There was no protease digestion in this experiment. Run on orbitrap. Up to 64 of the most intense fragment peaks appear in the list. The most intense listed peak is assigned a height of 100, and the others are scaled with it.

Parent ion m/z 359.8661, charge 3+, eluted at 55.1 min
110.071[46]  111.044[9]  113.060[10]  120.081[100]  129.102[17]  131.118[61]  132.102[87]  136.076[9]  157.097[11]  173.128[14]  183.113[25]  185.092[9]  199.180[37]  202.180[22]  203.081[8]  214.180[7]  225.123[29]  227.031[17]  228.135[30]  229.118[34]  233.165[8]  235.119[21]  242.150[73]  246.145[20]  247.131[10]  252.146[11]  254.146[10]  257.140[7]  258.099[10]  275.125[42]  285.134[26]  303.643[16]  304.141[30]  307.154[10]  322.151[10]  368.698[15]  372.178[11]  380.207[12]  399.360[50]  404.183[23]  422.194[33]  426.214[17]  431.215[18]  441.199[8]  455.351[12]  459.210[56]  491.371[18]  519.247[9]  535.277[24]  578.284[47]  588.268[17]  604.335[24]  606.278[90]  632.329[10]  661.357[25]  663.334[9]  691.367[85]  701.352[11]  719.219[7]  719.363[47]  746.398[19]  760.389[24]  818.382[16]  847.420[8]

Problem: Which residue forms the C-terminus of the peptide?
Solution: Leucine or isoleucine, symbol L/I.

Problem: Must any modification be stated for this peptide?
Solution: None to report.

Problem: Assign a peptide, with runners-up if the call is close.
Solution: SPHHFLQVL, probability 99%

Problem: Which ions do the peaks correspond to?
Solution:
ion	m/z
y1	132.102
b2	185.092
b3	322.151
b4	459.210
b5	606.278
b5(2+)	303.643
b6	719.363
b7	847.420
b3-H2O	304.141
b4-H2O	441.199
b5-H2O	588.268
b6-H2O	701.352
a2	157.097
a4	431.215
a5	578.284
a6	691.367
int PHH	372.178
int HHF	422.194
int PHHF	519.247
int HHFL	535.277
int PHHFL	632.329
int PHHFLQ	760.389
imm. H	110.071
imm. F	120.081